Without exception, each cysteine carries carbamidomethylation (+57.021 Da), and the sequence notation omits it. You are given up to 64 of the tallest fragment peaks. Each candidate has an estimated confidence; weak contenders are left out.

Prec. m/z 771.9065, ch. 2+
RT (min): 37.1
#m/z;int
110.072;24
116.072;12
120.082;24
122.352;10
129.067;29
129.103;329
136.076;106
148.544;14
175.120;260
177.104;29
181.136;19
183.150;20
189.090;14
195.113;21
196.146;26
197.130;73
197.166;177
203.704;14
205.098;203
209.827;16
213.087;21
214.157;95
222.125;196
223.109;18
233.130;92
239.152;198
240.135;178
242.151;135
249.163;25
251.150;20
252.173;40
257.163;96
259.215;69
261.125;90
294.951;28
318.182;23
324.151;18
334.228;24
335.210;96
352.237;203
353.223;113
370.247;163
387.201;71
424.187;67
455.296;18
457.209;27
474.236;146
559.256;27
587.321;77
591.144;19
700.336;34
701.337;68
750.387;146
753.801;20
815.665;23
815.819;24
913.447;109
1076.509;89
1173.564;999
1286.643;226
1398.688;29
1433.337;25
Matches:
1) KQLPYYYLSPDR (99%)
Modifications: none
Calculated monoisotopic mass: 1541.7878 Da
Mass error: +6.9 ppm
Cleavages seen: 9 of 11
Protein match: Polyunsaturated fatty acid 5-lipoxygenase (ALOX5, P09917)
Protein positions: 656-667
Explained peaks: [(136.08, "Imm-Y"), (175.12, "y1"), (213.09, "internal PD"), (214.16, "internal QL-CO"), (233.13, "internal PY-CO"), (239.15, "b2-H2O"), (240.14, "b2-NH3"), (242.15, "internal QL"), (257.16, "b2"), (261.13, "internal PY"), (352.24, "b3-H2O"), (353.22, "b3-NH3"), (370.25, "b3"), (387.20, "y3"), (424.19, "internal PYY"), (457.21, "y4-NH3"), (474.24, "y4"), (587.32, "y5"), (700.34, "internal PYYYL"), (750.39, "y6"), (913.45, "y7"), (1076.51, "y8"), (1173.56, "y9"), (1286.64, "y10")]

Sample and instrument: Species sampled: Homo sapiens. Proteolysis was carried out with trypsin. Fragmentation = HCD.